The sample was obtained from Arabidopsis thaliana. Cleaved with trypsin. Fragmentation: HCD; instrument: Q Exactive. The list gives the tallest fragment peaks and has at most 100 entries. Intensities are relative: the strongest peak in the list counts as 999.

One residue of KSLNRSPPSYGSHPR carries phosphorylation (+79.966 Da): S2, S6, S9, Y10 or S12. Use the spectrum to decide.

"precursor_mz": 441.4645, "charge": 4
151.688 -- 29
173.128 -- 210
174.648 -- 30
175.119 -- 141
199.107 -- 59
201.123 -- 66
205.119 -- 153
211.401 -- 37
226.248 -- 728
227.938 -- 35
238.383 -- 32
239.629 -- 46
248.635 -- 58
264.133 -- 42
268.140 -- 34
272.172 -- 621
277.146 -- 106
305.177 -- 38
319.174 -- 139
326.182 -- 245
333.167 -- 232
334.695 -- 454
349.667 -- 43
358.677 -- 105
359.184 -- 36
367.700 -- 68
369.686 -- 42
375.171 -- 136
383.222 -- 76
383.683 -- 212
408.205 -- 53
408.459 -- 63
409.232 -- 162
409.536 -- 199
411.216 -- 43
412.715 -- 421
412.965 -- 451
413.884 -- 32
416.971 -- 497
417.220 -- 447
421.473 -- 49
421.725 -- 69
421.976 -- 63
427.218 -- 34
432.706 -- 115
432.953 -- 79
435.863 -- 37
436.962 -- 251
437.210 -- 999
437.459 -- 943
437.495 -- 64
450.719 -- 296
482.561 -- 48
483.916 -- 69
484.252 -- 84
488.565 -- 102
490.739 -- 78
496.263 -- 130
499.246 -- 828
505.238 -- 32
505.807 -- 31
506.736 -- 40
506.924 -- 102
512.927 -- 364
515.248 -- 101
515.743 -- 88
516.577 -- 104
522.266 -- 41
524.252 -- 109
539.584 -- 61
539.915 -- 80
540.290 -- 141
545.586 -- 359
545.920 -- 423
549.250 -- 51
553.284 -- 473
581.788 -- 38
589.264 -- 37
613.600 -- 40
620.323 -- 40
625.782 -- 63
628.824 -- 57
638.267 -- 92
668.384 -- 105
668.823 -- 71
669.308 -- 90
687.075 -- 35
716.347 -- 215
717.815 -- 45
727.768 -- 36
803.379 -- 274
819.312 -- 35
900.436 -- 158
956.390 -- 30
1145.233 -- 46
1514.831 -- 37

What is seen for y8^2+ at 450.719, y9^2+ at 499.246 and y7 at 803.379 fits S6 and does not fit S9. For y13^3+ at 516.577 and y12^2+ at 717.815, S6 gives a match and placement on S2 gives none. A fit to y8^2+ at 450.719, y9^2+ at 499.246 and y7 at 803.379 is obtained with S6 and not with Y10. The answer is S6, corresponding to KSLNRS[+79.9663]PPSYGSHPR.

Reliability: 0.90
Close rivals: KS[+79.9663]LNRSPPSYGSHPR [0.10]
Assigned peaks (first sequence): 175.119 is y1, 272.172 is y2, 409.232 is y3, 205.119 is y3^2+, 496.263 is y4, 248.635 is y4^2+, 553.284 is y5, 277.146 is y5^2+, 716.347 is y6, 358.677 is y6^2+, 803.379 is y7, 900.436 is y8, 450.719 is y8^2+, 499.246 is y9^2+, 333.167 is y9^3+, 717.815 is y12^2+, 516.577 is y13^3+, 545.586 is y14^3+, 383.683 is b6^2+, 524.252 is b9^2+, 239.629 is y4-H2O^2+, 268.140 is y5-H2O^2+, 668.823 is y12-H3PO4^2+, 199.107 is b2-NH3, 668.384 is b6-H3PO4, 334.695 is b6-H3PO4^2+, 375.171 is b6-NH3^2+, 383.222 is b7-H3PO4^2+, 515.248 is b9-H2O^2+, 515.743 is b9-NH3^2+, 625.782 is b11-NH3^2+, 628.824 is b12-H3PO4^2+, 416.971 is precursor-H3PO4^4+, 436.962 is precursor-H2O^4+, 437.210 is precursor-NH3^4+, 173.128 is internal SL-CO, 201.123 is internal SL, 589.264 is internal PPSYGS, 417.220 is precursor-H3PO4^4+ M+1, 437.459 is precursor-NH3^4+ M+1, 545.920 is y14^3+ M+1